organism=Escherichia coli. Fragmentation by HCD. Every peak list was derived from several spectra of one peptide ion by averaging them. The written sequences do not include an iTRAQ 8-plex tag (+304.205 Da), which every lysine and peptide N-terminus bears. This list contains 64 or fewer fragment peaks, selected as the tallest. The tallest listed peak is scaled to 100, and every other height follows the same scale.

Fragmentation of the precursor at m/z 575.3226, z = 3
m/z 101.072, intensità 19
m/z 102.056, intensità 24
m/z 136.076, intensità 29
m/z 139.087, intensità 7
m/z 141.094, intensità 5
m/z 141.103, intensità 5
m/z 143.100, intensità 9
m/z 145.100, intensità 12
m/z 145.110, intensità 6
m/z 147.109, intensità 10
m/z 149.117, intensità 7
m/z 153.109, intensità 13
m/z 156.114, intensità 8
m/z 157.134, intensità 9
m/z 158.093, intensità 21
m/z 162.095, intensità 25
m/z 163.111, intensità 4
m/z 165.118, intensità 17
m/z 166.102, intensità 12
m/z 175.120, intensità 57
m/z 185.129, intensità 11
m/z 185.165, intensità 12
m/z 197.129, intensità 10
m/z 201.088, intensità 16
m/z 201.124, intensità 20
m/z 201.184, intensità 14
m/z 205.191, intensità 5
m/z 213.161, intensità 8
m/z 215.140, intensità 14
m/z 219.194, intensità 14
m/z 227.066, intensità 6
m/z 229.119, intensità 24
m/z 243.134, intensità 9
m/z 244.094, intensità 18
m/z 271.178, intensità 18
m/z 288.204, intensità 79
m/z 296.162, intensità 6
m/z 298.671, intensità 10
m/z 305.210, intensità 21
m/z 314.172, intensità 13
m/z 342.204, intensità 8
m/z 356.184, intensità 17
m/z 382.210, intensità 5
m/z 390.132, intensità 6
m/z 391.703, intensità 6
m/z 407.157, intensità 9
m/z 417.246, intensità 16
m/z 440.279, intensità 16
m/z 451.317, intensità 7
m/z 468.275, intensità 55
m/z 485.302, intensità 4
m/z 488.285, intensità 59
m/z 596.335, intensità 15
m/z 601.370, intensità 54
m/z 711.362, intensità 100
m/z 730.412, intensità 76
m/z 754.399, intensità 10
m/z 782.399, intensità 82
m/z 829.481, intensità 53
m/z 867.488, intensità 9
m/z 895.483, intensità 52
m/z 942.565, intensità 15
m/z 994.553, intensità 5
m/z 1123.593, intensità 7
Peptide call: YQDALVELAELR (0.99)
Modifications: only the fixed ones; Chemical formula: C70[13C]7H126N19[15N]O24; Explained intensity: 81%; Bonds covered: 11 of 11; Protein: Glycine--tRNA ligase beta subunit (glyS, P00961); Location: 634-645; Species: Escherichia coli; Order not fixed by the main ion series: none
Interpreted peaks: 101.072 imm(Q), 102.056 imm(E), 136.076 imm(Y), 157.134 internal AL-CO, 158.093 y1-NH3, 175.120 y1, 185.129 internal AL, 185.165 internal LV-CO, 201.088 internal AE, 201.124 internal VE-CO, 213.161 internal LV, 215.140 internal EL-CO, 229.119 internal VE, 243.134 internal EL, 244.094 internal QD, 271.178 y2-NH3, 288.204 y2, 296.162 internal ELA-H2O, 305.210 tag ion, 314.172 internal ELA, 342.204 internal LVE, 417.246 y3, 440.279 a1, 468.275 b1, 488.285 y4, 596.335 b2, 601.370 y5, 711.362 b3, 730.412 y6, 754.399 a4, 782.399 b4, 829.481 y7, 867.488 a5, 895.483 b5, 942.565 y8, 994.553 b6, 1123.593 b7